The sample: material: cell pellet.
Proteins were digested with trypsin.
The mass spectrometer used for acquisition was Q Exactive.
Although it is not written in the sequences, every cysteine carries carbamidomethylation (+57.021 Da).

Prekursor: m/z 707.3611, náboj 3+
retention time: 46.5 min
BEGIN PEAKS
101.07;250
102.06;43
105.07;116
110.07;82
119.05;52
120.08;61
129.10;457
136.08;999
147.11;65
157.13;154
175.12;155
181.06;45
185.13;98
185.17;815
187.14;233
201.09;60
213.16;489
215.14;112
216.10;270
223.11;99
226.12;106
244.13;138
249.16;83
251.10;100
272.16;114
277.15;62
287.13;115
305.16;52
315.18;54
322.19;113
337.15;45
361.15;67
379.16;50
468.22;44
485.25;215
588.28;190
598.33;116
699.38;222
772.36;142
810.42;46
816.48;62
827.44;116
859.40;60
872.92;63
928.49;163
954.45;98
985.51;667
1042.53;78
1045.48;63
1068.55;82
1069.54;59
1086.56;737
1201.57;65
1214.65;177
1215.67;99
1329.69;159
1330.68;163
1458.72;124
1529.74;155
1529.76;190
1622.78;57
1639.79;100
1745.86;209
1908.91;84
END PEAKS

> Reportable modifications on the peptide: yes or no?
No, there is none to report.

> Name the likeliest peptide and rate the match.
VLYSQAEDKTGTQTLYFR [99%]

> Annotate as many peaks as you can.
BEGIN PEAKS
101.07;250 [?]
102.06;43 [immonium E]
105.07;116 [?]
110.07;82 [?]
119.05;52 [?]
120.08;61 [immonium F]
129.10;457 [?]
136.08;999 [immonium Y]
147.11;65 [?]
157.13;154 [?]
175.12;155 [y1]
181.06;45 [?]
185.13;98 [?]
185.17;815 [a2]
187.14;233 [TL-CO internal]
201.09;60 [AE internal]
213.16;489 [b2]
215.14;112 [TL internal]
216.10;270 [SQ internal]
223.11;99 [YS-CO internal]
226.12;106 [?]
244.13;138 [DK internal]
249.16;83 [LY-CO internal]
251.10;100 [YS internal]
272.16;114 [?]
277.15;62 [LY internal]
287.13;115 [SQA internal]
305.16;52 [y2-NH3]
315.18;54 [?]
322.19;113 [y2]
337.15;45 [?]
361.15;67 [YSQ-H2O internal]
379.16;50 [YSQ internal]
468.22;44 [y3-NH3]
485.25;215 [y3]
588.28;190 [b11-NH3++]
598.33;116 [y4]
699.38;222 [y5]
772.36;142 [?]
810.42;46 [y6-NH3]
816.48;62 [?]
827.44;116 [y6]
859.40;60 [?]
872.92;63 [y15++]
928.49;163 [y7]
954.45;98 [y16++]
985.51;667 [y8]
1042.53;78 [?]
1045.48;63 [?]
1068.55;82 [y9-H2O]
1069.54;59 [y9-NH3]
1086.56;737 [y9]
1201.57;65 [?]
1214.65;177 [y10]
1215.67;99 [?]
1329.69;159 [y11]
1330.68;163 [y11 13C]
1458.72;124 [y12]
1529.74;155 [?]
1529.76;190 [y13]
1622.78;57 [?]
1639.79;100 [?]
1745.86;209 [?]
1908.91;84 [?]
END PEAKS

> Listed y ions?
y1, y2, y3, y4, y5, y6, y7, y8, y9, y10, y11, y12, y13, y15 and y16.

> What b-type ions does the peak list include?
b2.

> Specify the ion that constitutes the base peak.
At m/z 136.08 the ion is immonium Y, which denotes the immonium ion of tyrosine.

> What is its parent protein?
DUF2259 domain-containing protein (FUT82_07340, A0A0B7GSA4, Treponema phagedenis), residues 112 to 129.